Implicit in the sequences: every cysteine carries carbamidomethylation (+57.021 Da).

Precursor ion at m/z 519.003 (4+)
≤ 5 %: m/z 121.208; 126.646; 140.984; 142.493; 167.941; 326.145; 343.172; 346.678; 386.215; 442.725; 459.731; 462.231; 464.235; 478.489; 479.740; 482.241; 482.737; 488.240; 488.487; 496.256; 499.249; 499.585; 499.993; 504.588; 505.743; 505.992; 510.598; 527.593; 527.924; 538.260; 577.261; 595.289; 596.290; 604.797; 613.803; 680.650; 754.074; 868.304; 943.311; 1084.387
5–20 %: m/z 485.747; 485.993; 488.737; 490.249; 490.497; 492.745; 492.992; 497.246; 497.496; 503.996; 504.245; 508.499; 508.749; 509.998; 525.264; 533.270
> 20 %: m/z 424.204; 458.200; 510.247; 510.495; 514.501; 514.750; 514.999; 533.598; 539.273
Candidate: DRADNRNRVENRDRAES
Match confidence: 0.90
Formula: C78H133N35O32
Calculated mass: 2071.9856 Da
Bond coverage: 7 of 16
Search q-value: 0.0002
Precursor neutral mass: 2071.983 Da
Marked peaks:
- 462.231: y4
- 577.261: y5
- 424.204: y7 2+
- 538.260: y9 2+
- 539.273: y13 3+
- 490.249: y16 4+
- 343.172: b3
- 458.200: b4
- 613.803: b10 2+
- 499.585: b12 3+
- 326.145: b3-NH3
- 604.797: b10-H2O 2+
- 514.501: prec-H2O 4+
- 514.750: prec-NH3 4+
- 490.497: y16 4+ iso1
- 514.999: prec-NH3 4+ iso1

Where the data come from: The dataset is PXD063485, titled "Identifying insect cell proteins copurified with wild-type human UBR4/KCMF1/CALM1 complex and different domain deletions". The material is from Trichoplusia ni. Human UBR4/KCMF1/CALM1 E4 ubiquitin ligase complexes (wild type and deletions of the KCMF1 ZZ-DZB domain, the UBR4 BS2 domain or the UBR4 UBL domain) were purified from insect cells. LC-MS identified insect proteins that copurify with the complexes, looking for proteins lost on domain deletion. Digests with three proteases were used to map the native N-termini of the copurified proteins. Each run is a combined search result covering several complex variants. Conditions of this sample: strain: High Five cells; material: purified recombinant human UBR4/KCMF1/CALM1 complex with copurified insect proteins; extract: HisTrap affinity and size-exclusion purification. The peptides result from digestion with Asp-N. Peptides were fragmented with HCD and the spectra were recorded on Orbitrap Exploris 480.